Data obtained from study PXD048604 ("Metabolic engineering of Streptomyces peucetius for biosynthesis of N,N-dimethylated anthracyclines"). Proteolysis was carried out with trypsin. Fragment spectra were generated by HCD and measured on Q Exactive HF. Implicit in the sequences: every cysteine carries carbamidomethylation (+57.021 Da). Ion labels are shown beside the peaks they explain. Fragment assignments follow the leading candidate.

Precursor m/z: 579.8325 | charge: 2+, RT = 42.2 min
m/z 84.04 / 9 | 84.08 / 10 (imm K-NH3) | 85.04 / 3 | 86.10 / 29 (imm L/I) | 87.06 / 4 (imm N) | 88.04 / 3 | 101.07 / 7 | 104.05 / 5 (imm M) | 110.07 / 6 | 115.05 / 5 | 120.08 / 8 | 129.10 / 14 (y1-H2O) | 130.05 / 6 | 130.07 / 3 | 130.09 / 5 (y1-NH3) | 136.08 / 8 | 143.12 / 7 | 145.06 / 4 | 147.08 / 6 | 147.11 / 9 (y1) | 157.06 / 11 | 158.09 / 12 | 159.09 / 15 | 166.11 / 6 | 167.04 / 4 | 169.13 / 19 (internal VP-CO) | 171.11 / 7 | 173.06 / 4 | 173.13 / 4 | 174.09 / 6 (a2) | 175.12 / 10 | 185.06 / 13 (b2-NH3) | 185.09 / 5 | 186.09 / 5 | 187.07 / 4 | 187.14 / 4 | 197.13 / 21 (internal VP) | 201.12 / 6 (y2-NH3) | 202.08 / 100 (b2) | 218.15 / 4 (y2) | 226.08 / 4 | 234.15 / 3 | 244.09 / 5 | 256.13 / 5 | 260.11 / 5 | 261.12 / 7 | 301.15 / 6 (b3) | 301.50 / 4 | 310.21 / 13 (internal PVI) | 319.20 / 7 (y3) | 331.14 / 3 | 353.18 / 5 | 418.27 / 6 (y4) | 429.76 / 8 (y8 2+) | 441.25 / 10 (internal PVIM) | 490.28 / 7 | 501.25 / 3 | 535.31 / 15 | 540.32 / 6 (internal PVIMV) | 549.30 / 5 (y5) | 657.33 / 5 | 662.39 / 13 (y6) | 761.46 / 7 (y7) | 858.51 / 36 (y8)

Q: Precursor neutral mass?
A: A neutral mass of 1157.650 Da follows from (m/z − 1.00728) × 2.

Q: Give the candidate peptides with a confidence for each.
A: SNVPVIMVTAK - 99%

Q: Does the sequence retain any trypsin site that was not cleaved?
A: None.

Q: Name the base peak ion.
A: It is b2 at m/z 202.08: the first 2 residues (SN), charge 1+.